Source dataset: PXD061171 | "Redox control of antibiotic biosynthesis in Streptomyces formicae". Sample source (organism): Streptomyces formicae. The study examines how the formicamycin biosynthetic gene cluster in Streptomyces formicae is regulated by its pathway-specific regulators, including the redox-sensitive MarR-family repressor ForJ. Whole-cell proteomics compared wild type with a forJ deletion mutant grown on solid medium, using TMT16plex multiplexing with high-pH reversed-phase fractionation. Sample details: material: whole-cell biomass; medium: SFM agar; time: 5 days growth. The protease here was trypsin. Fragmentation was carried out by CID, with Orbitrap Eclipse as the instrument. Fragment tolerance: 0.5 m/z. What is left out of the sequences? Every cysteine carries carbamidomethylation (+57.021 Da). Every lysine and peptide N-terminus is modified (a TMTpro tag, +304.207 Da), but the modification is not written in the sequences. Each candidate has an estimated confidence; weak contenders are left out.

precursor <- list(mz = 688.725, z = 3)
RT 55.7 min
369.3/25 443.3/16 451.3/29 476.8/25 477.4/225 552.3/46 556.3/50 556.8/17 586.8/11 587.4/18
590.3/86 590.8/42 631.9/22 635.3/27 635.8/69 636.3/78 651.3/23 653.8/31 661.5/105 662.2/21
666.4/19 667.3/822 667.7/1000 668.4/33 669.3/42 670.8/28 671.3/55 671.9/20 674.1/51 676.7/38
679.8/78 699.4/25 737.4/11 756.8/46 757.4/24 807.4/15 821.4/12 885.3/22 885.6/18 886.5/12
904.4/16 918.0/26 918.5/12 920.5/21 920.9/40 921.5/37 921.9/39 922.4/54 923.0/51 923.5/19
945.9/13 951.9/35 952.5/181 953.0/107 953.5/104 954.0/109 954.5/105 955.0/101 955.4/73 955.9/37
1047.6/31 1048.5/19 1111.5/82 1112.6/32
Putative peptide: KSEPEWM[Oxidation]TK (90%)
Mods: oxidation on M7 | Molecular formula: C74[13C]21H153N15[15N]6O26S | Theoretical neutral mass: 2063.1543 Da | Share of listed intensity explained: 13% | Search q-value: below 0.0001
Marked peaks:
369.3/25(?) 443.3/16(?) 451.3/29(y_1) 476.8/25(?) 477.4/225(b_3++) 552.3/46(y_2) 556.3/50(y_6++) 556.8/17(?) 586.8/11(?) 587.4/18(?)
590.3/86(b_5++) 590.8/42(?) 631.9/22(?) 635.3/27(?) 635.8/69(?) 636.3/78(?) 651.3/23(?) 653.8/31(?) 661.5/105(?) 662.2/21(?)
666.4/19(?) 667.3/822(?) 667.7/1000(?) 668.4/33(?) 669.3/42(?) 670.8/28(?) 671.3/55(?) 671.9/20(?) 674.1/51(?) 676.7/38(?)
679.8/78(?) 699.4/25(y_3) 737.4/11(?) 756.8/46(b_7++) 757.4/24(?) 807.4/15(?) 821.4/12(?) 885.3/22(?) 885.6/18(?) 886.5/12(?)
904.4/16(?) 918.0/26(?) 918.5/12(?) 920.5/21(?) 920.9/40(?) 921.5/37(?) 921.9/39(?) 922.4/54(?) 923.0/51(?) 923.5/19(?)
945.9/13(?) 951.9/35(?) 952.5/181(?) 953.0/107(?) 953.5/104(?) 954.0/109(?) 954.5/105(?) 955.0/101(?) 955.4/73(?) 955.9/37(?)
1047.6/31(?) 1048.5/19(?) 1111.5/82(y_6) 1112.6/32(y_6 iso1)